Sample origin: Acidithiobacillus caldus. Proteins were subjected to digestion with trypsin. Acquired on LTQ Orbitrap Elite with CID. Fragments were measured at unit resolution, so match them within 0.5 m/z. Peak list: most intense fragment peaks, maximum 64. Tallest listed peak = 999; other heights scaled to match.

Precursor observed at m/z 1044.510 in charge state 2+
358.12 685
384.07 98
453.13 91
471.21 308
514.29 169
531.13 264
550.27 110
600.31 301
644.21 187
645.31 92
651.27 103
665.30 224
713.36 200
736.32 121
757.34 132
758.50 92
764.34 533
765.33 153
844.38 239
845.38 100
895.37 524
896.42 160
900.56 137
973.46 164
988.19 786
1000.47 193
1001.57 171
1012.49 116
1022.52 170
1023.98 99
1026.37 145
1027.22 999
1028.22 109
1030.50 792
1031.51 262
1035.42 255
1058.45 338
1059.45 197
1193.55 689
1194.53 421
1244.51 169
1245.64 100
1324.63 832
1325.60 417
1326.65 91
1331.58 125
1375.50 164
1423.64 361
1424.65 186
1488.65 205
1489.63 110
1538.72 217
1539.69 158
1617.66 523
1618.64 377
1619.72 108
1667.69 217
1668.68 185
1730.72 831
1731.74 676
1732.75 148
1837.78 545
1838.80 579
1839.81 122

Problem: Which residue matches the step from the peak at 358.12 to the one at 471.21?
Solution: The gap equals 113.09 and corresponds to leucine or isoleucine (L/I), which has a residue mass of 113.08.

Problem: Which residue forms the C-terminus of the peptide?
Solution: K (lysine).

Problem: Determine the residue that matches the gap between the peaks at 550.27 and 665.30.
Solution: The gap comes to 115.03. The residue that fits is aspartate (D), residue mass 115.03.

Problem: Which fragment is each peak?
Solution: y4 (358.12) | y5-H2O (453.13) | y5 (471.21) | b5 (550.27) | y6 (600.31) | b6 (665.30) | y7 (713.36) | a7 (736.32) | b7 (764.34) | b7 isotope (765.33) | y8 (844.38) | y8 isotope (845.38) | b8 (895.37) | b8 isotope (896.42) | y9 (973.46) | y18++ (988.19) | y10-H2O (1012.49) | y10 (1030.50) | y10 isotope (1031.51) | parent-H2O++ (1035.42) | b9 (1058.45) | b9 isotope (1059.45) | y11 (1193.55) | y11 isotope (1194.53) | b11 (1244.51) | b11 isotope (1245.64) | y12 (1324.63) | y12 isotope (1325.60) | b12 (1375.50) | y13 (1423.64) | y13 isotope (1424.65) | b13 (1488.65) | b13 isotope (1489.63) | y14 (1538.72) | y14 isotope (1539.69) | b14 (1617.66) | b14 isotope (1618.64) | y15 (1667.69) | y15 isotope (1668.68) | b15 (1730.72) | b15 isotope (1731.74) | y17 (1837.78) | y17 isotope (1838.80)

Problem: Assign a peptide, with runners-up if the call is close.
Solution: IHGLEDVMYGEMLELPGGK
Chance of being right: 99%